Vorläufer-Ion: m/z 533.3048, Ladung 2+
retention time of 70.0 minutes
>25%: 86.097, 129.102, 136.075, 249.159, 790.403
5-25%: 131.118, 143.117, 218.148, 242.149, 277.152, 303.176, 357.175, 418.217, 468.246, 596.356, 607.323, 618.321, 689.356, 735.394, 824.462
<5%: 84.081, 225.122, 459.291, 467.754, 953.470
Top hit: LQDLHAGLKA (confidence 0.99)
Mods: none
Elemental formula: C47H80N14O14
Monoisotopic mass: 1064.5978 Da
Error: -2.6 ppm
Intensity explained: 46%
Bond coverage: 5 of 9
Protein: Carbamoyl phosphate synthase large chain (carB, Q88DU6)
Organism: Pseudomonas putida
Order not shown by the fragments: L1-Q2, A6-L8, K9-A10
What each peak is: immonium L/I at 86.097, y8 at 824.462, b2 at 242.149, y9-NH3^2 at 468.246, y2 at 218.148, y6 at 596.356, b5 at 607.323, b3 at 357.175, b2-NH3 at 225.122, immonium K-NH3 at 84.081, y9-H2O^2 at 467.754, y5 at 459.291

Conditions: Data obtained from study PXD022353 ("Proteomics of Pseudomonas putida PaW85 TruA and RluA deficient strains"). Organism of origin: Pseudomonas putida KT2440. Recorded for this sample: strain: PaW85 (KT2440 isogenic); material: whole cells; genotype: rluA deletion; medium: M9 glucose + casamino acids; time: mid-log phase. Digestion protease: trypsin. Spectra were acquired on LTQ Orbitrap XL.